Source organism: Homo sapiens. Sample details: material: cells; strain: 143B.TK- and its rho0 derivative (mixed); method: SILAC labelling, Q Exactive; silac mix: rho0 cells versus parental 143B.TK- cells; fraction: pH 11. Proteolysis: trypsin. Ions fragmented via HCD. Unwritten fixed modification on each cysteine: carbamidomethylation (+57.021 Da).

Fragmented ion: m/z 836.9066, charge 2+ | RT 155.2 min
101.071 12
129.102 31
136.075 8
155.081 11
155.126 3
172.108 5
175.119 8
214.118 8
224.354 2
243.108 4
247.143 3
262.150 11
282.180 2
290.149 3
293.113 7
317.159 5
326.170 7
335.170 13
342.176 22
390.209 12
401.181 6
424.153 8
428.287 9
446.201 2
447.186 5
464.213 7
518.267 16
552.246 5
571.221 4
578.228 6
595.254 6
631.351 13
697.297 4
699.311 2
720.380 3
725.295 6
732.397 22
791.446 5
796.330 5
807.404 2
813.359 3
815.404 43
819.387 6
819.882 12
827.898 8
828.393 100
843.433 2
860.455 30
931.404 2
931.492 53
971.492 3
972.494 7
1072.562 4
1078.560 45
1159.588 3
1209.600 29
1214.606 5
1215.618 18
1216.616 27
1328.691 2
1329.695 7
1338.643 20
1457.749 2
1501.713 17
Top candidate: [Carbamyl]-KYEMFAQTLQQSR
Assignment confidence: 99%
Formula: C72H113N21O23S
Calculated mass: 1671.8039 Da
Precursor mass error: -3.1 ppm
Explained intensity: 64%
Cleavages seen: 12 of 12
From protein: Transitional endoplasmic reticulum ATPase (VCP, P55072)
Location: 754-766
Taxon: Homo sapiens
Neutral mass: 1671.799 Da
Residues whose order the peaks leave open: none
Ions assigned: 101.071 [imm. Q], 136.075 [imm. Y], 172.108 [b1], 175.119 [y1], 262.150 [y2], 293.113 [int(YE)], 317.159 [b2-H2O], 335.170 [b2], 390.209 [y3], 424.153 [int(YEM)], 446.201 [b3-H2O], 447.186 [b3-NH3], 464.213 [b3], 518.267 [y4], 571.221 [int(YEMF)], 578.228 [b4-NH3], 595.254 [b4], 631.351 [y5], 725.295 [b5-NH3], 732.397 [y6], 796.330 [b6-NH3], 813.359 [b6], 827.898 [precursor-H2O²⁺], 828.393 [precursor-NH3²⁺], 843.433 [y7-NH3], 860.455 [y7], 931.492 [y8], 1078.560 [y9], 1209.600 [y10], 1338.643 [y11], 1501.713 [y12]